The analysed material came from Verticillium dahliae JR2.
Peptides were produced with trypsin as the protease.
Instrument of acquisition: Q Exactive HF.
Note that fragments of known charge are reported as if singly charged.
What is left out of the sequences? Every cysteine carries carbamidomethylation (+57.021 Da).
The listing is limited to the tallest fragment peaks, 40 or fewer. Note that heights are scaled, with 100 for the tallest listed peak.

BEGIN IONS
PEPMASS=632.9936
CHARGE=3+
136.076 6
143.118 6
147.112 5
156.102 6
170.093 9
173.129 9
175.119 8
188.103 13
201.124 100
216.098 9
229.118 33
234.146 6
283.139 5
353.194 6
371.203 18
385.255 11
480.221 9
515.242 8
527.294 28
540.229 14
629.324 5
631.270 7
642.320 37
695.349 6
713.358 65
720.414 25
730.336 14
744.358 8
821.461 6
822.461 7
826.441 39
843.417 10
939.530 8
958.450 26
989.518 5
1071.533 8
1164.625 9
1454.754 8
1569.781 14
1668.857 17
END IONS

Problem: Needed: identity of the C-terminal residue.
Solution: K (lysine).

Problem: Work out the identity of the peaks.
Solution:
mz,ion
201.124,a2
713.358,y7
826.441,y8
642.320,y6
229.118,b2
527.294,y5
958.450,b9
371.203,y3
1668.857,y16
1569.781,y15
188.103,SQ-CO internal
216.098,SQ internal
1454.754,y14
1071.533,b10
939.530,y9
695.349,y7-H2O
353.194,y3-H2O
234.146,y2
147.112,y1

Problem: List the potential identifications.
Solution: DIVDGKDSQILAN[Deamidated]GVHSK
Confidence: 0.99

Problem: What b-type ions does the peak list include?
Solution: b2, b9 and b10.

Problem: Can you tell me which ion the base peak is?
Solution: m/z 201.124 is a2: the first 2 residues (DI), charge 1+, minus CO.